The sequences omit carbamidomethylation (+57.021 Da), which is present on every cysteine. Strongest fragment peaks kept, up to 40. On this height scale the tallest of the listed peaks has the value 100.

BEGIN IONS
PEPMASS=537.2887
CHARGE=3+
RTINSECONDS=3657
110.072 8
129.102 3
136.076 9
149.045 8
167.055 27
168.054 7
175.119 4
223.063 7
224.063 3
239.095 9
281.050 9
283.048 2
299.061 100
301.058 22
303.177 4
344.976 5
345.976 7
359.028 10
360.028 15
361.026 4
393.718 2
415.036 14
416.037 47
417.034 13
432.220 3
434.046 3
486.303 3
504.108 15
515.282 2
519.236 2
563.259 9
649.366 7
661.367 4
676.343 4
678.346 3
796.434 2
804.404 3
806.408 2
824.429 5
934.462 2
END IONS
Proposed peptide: RYVLEYHYTPLR 85%; alternatively something else 15%
Mods: none
Formula: C76H112N20O19
Theoretical neutral mass: 1608.8413 Da
Bonds covered: 5 of 11
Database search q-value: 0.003
Species: Phaffia rhodozyma
Termini: one end was not made by the enzyme
Ion assignments: 110.072 [imm. H]; 136.076 [imm. Y]; 175.119 [y1]; 393.718 [y6²⁺]; 486.303 [y4]; 649.366 [y5]; 661.367 [b5]; 796.434 [a6]; 824.429 [b6]

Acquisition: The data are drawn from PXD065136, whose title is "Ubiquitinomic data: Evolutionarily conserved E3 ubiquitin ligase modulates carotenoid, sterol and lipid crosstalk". Sample origin: Phaffia rhodozyma. Experimental condition: strain: CBS 6938; material: cells; time: 12 h culture; extract: K-ε-GG ubiquitin remnant peptide enrichment. Peptides were generated by digestion with trypsin. Fragmentation by HCD; spectra measured on Q Exactive HF-X.